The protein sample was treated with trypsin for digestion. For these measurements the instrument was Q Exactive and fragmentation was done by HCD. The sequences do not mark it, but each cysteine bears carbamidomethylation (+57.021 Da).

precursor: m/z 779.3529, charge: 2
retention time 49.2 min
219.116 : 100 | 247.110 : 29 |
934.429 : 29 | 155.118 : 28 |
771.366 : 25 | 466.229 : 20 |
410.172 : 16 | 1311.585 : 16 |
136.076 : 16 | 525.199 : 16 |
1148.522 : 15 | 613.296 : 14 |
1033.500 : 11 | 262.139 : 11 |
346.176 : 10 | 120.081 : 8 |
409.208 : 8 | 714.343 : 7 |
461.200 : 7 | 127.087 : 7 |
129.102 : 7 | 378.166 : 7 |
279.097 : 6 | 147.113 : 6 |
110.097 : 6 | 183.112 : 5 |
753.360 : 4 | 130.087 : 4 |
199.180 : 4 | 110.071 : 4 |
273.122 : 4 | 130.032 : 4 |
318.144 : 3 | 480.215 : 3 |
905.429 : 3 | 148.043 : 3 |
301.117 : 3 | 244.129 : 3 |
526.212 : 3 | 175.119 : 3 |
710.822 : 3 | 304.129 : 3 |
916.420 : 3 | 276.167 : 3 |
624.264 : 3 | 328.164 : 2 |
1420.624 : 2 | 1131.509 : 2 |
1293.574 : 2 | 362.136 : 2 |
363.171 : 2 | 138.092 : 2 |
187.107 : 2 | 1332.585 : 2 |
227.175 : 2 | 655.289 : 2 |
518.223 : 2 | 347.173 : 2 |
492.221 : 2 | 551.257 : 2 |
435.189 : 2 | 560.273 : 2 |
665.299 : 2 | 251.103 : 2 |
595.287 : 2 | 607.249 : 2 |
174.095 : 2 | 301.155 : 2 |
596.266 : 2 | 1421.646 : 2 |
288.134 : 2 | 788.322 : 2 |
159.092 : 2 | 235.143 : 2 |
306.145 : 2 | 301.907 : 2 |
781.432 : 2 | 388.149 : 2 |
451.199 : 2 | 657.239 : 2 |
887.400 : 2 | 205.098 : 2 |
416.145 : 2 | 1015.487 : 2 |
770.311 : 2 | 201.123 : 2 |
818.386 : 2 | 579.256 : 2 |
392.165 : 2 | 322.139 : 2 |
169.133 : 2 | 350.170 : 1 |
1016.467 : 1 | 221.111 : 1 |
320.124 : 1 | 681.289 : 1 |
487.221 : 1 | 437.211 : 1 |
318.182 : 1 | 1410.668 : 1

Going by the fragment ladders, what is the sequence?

The precursor has m/z 779.3529 and charge 2+, which gives a neutral mass of 1556.691 Da.

Beginning at water plus a proton (19.018), read the y ions from the C-terminus:
y1 147.113: +128.095 = K
y2 262.139: +115.026 = D
y3 409.208: +147.069 = F
y4 466.229: +57.021 = G
y5 613.296: +147.067 = F
y6 714.343: +101.047 = T
y7 771.366: +57.023 = G
y8 934.429: +163.063 = Y
y9 1033.500: +99.071 = V
y10 1148.522: +115.022 = D
y11 1311.585: +163.063 = Y
Mass difference, last y ion to MH+: 246.11 = possibly M(+15.99) + V (order not shown)

For the b series, read from the N-terminus and start from a proton (1.007):
b2 247.110: +246.103 = possibly M(+15.99) + V (order not shown)
b3 410.172: +163.062 = Y
b4 525.199: +115.027 = D
b5 624.264: +99.065 = V

Putting the steps together: <gap 246.103>YDVYGTFGFDK. This is not a full sequence.

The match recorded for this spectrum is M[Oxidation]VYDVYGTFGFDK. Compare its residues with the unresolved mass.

246.103 Da is M[Oxidation]V, whose residues add up to 246.104.
Its calculated mass is 1556.686 Da, and the precursor gives 1556.691.

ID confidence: high, 99%
Interpreted peaks: 219.116 is a2, 247.110 is b2, 934.429 is y8, 771.366 is y7, 466.229 is y4, 410.172 is b3, 1311.585 is y11, 136.076 is Y immonium, 525.199 is b4, 1148.522 is y10, 613.296 is y5, 1033.500 is y9, 262.139 is y2, 346.176 is b3-CH4SO, 120.081 is F immonium, 409.208 is y3, 714.343 is y6, 461.200 is b4-CH4SO, 129.102 is y1-H2O, 378.166 is internal VYD, 279.097 is internal YD, 147.113 is y1, 183.112 is b2-CH4SO, 753.360 is y7-H2O, 130.087 is y1-NH3, 244.129 is y2-H2O, 304.129 is internal YGT-H2O, 916.420 is y8-H2O, 624.264 is b5, 1293.574 is y11-H2O, 435.189 is internal DVYG, 560.273 is b5-CH4SO, 251.103 is internal YD-CO, 595.287 is y5-H2O, 596.266 is y5-NH3, 288.134 is internal GTF-H2O, 306.145 is internal GTF, 205.098 is internal FG, 1015.487 is y9-H2O, 392.165 is b3-H2O, 322.139 is internal YGT, 1016.467 is y9-NH3, 320.124 is internal GFD